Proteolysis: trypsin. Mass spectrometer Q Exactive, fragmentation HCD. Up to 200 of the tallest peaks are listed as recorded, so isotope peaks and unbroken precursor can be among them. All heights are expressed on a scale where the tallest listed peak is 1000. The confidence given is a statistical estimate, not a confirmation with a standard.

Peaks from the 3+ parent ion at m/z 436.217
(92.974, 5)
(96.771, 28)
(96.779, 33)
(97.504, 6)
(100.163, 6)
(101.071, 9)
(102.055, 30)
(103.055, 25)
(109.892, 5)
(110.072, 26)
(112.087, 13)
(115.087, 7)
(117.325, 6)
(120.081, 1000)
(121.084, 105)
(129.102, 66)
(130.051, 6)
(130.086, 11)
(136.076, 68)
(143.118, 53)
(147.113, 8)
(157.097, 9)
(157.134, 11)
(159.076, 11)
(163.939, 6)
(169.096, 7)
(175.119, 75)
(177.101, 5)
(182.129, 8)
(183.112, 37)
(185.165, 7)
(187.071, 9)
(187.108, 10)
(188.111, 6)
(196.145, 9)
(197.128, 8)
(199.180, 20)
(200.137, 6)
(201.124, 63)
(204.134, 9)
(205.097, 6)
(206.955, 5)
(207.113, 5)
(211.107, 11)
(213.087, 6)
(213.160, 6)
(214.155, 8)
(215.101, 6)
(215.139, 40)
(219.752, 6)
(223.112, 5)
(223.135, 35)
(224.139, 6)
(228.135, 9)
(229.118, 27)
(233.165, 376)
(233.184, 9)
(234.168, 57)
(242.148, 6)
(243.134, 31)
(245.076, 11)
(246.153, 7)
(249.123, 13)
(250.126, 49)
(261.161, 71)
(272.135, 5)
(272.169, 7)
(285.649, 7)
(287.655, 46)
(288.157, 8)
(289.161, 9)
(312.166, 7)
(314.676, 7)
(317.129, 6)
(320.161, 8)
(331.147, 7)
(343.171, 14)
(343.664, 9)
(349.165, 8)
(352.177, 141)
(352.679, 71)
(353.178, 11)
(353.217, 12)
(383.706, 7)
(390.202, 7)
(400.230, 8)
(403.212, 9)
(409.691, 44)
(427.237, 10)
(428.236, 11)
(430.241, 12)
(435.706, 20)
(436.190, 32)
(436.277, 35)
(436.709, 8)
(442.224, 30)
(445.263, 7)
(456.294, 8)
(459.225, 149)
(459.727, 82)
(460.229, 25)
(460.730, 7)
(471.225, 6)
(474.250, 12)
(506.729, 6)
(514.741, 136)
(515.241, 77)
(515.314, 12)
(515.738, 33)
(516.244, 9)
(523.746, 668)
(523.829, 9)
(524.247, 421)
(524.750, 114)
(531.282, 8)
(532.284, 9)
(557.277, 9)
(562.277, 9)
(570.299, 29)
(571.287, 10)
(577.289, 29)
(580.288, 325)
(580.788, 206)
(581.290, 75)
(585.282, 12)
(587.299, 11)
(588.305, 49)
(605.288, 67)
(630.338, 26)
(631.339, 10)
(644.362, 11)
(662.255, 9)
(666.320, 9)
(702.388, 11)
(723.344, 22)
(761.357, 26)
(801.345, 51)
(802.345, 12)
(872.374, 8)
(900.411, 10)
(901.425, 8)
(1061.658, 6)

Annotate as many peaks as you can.
120.081 is imm. F, 523.746 is y8 2+, 524.247 is y8 2+ M+1, 233.165 is a2, 580.288 is y9 2+, 580.788 is y9 2+ M+1, 459.225 is y7 2+, 352.177 is y5 2+, 514.741 is y8-H2O 2+, 524.750 is y8 2+ M+2, 121.084 is imm. F M+1, 459.727 is y7 2+ M+1, 515.241 is y8-H2O 2+ M+1, 175.119 is y1, 581.290 is y9 2+ M+2, 261.161 is b2, 352.679 is y5 2+ M+1, 201.124 is internal-EV-CO, 234.168 is a2 M+1, 801.345 is y6-NH3, 287.655 is y4 2+, 409.691 is y6 2+, 215.139 is internal-LE-CO, 223.135 is y3 2+, 515.738 is y8-H2O 2+ M+2, 243.134 is internal-LE, 102.055 is imm. E, 229.118 is internal-EV, 460.229 is y7 2+ M+2, 343.171 is y5-H2O 2+, 112.087 is imm. R-NH3, 802.345 is y6-NH3 M+1, 211.107 is internal-EV-H2O, 245.076 is internal-DE, 428.236 is y3-NH3, 353.178 is y5 2+ M+2, 187.108 is internal-VD-CO, 571.287 is y9-H2O 2+, 900.411 is y7-NH3, 557.277 is y4-NH3, 516.244 is y8-H2O 2+ M+3, 289.161 is y2, 343.664 is y5-NH3 2+, 288.157 is y4 2+ M+1, 445.263 is y3, 390.202 is b3, 460.730 is y7 2+ M+3, 215.101 is internal-VD, 272.135 is y2-NH3

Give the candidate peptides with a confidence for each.
FLEVDEERNR (near certain)

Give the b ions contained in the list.
b2 and b3.